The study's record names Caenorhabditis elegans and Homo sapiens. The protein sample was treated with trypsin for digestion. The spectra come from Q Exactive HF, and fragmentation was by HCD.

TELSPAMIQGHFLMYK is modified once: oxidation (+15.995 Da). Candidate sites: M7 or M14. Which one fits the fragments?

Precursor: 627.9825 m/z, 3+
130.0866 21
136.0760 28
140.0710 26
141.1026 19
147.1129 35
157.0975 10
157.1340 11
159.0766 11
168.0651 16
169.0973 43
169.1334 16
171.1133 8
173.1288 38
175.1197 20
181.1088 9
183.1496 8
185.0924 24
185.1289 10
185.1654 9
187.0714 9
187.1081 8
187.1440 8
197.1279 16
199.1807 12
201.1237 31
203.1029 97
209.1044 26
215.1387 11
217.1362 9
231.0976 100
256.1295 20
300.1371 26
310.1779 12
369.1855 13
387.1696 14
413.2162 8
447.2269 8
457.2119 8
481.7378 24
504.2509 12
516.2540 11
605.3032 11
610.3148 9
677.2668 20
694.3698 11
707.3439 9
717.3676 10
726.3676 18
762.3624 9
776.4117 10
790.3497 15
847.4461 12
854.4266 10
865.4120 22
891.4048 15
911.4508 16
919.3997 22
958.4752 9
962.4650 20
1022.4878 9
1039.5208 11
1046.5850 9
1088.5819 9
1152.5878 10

The site is M14: TELSPAMIQGHFLM(+15.99)YK. It is M14, and not M7, that fits y6 at 854.4266, y7 at 911.4508 and y8 at 1039.5208.

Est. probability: 99%
Assigned peaks: 231.0976 [b2], 203.1029 [a2], 147.1129 [y1], 136.0760 [immonium Y], 300.1371 [int. PAM], 130.0866 [y1-NH3], 256.1295 [int. SPA], 726.3676 [y12^2], 911.4508 [y7], 387.1696 [int. SPAM], 310.1779 [y2], 847.4461 [y7-CH4SO], 694.3698 [y12-CH4SO^2], 1039.5208 [y8], 854.4266 [y6], 1152.5878 [y9], 717.3676 [y5], 1022.4878 [y8-NH3], 457.2119 [y3]